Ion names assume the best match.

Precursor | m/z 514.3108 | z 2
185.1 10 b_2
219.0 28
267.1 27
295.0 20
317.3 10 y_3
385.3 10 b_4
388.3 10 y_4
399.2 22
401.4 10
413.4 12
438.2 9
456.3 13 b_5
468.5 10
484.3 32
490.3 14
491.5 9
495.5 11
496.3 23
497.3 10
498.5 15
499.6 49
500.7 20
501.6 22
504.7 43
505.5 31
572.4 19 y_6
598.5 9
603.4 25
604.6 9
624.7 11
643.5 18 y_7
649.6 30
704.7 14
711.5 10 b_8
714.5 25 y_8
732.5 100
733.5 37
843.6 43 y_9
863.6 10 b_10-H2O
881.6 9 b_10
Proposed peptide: AIEAAAIAGIK - firm
Formula: C46H82N12O14; Monoisotopic mass: 1026.6073 Da; Share of listed intensity explained: 22%; Cleavages seen: 7 of 10; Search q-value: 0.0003; Organism: Bacillus subtilis; Observed mass: 1026.607 Da; Residues the ladder does not order: A1-I2, A6-I7, G9-I10

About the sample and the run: Sample organism: Bacillus subtilis subsp. subtilis str. 168. The sample: strain: 168 trp+; material: cells (intracellular proteins); extract: Lys-C digest; method: LTQ Orbitrap Elite, CID. Peptide fragmentation: CID. Fragments were measured at unit resolution, so match them within 0.5 m/z.